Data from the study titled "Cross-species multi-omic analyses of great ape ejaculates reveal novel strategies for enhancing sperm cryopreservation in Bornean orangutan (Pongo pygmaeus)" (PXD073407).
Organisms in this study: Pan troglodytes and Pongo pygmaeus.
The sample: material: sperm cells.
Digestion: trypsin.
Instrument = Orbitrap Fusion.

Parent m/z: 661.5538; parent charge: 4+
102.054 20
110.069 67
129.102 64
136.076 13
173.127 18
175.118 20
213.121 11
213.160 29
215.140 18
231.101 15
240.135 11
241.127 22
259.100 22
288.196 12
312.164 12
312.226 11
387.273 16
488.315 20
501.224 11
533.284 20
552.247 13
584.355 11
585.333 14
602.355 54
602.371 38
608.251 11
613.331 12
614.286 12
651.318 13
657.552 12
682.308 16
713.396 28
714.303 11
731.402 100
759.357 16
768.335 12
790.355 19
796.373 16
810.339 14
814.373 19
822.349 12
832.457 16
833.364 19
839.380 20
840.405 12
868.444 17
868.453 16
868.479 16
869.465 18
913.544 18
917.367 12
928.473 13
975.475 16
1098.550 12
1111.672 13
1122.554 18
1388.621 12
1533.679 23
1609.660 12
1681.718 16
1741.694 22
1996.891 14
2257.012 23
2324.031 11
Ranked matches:
1. KEELEEVAHELAETEHENTVLR with a calcium ion in place of two protons (+37.947 Da); the site is not settled (about even, 40%)
2. none of these (about even, 60%)
Observed mass: 2642.186 Da
Peak assignments:
mz,ion
102.054,E immonium
110.069,H immonium
175.118,y1
240.135,b2-H2O
387.273,y3
488.315,y4
552.247,b9++
584.355,y5-H2O
585.333,y5-NH3
602.355,y5
608.251,b10-NH3++
713.396,y6-H2O
731.402,y6
868.453,y7
1098.550,y9
2257.012,y19